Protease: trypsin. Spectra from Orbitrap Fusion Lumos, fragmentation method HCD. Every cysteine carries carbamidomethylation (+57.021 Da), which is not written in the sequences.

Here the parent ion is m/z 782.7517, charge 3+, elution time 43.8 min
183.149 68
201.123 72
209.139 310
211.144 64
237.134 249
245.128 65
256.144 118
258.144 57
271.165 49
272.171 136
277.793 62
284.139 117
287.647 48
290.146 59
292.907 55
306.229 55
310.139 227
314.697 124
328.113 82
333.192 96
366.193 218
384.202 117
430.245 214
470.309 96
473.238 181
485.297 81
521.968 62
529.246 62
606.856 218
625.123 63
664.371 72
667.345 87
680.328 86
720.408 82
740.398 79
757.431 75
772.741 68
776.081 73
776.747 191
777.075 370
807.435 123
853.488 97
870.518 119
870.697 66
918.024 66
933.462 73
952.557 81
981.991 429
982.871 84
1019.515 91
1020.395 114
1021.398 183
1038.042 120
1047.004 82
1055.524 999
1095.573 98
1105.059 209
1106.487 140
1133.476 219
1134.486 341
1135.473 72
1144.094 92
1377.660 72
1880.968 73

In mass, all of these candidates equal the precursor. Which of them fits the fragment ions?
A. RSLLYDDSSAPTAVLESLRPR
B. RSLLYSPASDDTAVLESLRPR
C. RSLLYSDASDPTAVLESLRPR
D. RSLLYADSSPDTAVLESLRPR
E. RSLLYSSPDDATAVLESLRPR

Choose E, RSLLYSSPDDATAVLESLRPR. b and y ions matched in the spectrum: 9 for A, 10 for B, 10 for C, 9 for D and 14 for E.

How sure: 0.99
What each peak is: 272.17 y(2), 314.70 y(5) 2+, 328.11 internal-PDD, 470.31 b(4), 485.30 y(8) 2+, 606.86 y(11) 2+, 664.37 y(12) 2+, 680.33 b(13)-H2O 2+, 720.41 b(6), 740.40 y(6)-NH3, 757.43 y(6), 776.75 precursor-H2O 3+, 777.08 precursor-NH3 3+, 807.44 b(7), 853.49 y(7)-NH3, 870.52 y(7), 952.56 y(8)-NH3, 1019.52 b(9), 1038.04 b(19) 2+, 1095.57 y(20) 2+, 1377.66 b(13)